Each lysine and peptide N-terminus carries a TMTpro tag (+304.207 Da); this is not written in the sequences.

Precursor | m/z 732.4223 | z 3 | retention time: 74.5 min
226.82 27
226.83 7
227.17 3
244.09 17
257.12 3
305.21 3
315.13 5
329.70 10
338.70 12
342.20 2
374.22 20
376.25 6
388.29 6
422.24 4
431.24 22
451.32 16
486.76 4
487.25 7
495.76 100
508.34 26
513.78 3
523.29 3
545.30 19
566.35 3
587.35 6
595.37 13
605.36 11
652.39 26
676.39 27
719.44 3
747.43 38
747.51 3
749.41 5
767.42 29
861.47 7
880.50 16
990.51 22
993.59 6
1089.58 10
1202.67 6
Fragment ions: {"b6": 747.43, "y5": 767.42, "b5": 676.39, "y4": 652.39, "y2": 508.34, "b8": 990.51, "internal NE": 244.09, "y1": 451.32, "y6": 880.50, "y3": 595.37, "b4": 605.36, "b9": 1089.58, "b7": 861.47, "b1": 376.25, "b4-18": 587.35, "y7": 993.59, "b10": 1202.67, "y5-18": 749.41, "internal ANE": 315.13, "cleaved tag": 305.21, "internal LL": 227.17, "a6": 719.44, "internal AAN": 257.12, "internal EVL": 342.20}
Interpretation: AAGTAANEVLLLDGSGK (prob. 99%)
Elemental formula: C83[13C]14H165N21[15N]4O31 | Share of listed intensity explained: 55% | Bond coverage: 14 of 16 | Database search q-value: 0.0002 | Protein match: Peptidase S74 domain-containing protein (Bd2088, Q6MLC4) | Residues: 603-619 | Organism: Bdellovibrio bacteriovorus

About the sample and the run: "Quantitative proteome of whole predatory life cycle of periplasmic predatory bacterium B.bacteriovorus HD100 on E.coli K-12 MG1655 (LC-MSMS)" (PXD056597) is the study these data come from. This one is from Bdellovibrio bacteriovorus HD100. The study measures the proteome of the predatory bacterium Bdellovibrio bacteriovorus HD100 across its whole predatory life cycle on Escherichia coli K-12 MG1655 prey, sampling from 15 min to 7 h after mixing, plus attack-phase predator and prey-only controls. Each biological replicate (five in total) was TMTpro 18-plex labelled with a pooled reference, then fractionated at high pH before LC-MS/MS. Sample conditions: strain: HD100 and K-12 MG1655; material: cell pellet; genotype: wild type; medium: Ca/HEPES buffer. Enzyme: trypsin. The instrument in this experiment was Orbitrap Fusion Lumos.